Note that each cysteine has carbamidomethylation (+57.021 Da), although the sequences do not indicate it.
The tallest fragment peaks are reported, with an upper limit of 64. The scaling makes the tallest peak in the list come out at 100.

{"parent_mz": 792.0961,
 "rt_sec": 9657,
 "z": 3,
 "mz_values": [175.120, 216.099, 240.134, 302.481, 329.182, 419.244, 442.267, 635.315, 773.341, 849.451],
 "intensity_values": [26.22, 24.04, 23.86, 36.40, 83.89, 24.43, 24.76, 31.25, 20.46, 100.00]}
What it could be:
* LSGAIPMGVTATDVVLTITDMLR - probable, 90%
Theoretical neutral mass: 2373.2648 Da
Precursor mass error: +0.7 ppm
Bonds covered: 6 of 22
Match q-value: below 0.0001
Residues whose order the peaks leave open: L1-A4, P6-L16, T17-I18, T19-D20, M21-L22
Peaks accounted for: 175.120: y1, 216.099: internal-SGA, 240.134: b3-H2O, 329.182: b4, 419.244: y3, 442.267: b5, 635.315: y5, 849.451: y7

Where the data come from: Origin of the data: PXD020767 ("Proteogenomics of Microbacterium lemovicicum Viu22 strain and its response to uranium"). The specimen is from Microbacterium sp. LEw-1055. The sample was digested using trypsin. Spectrometer: Q Exactive HF.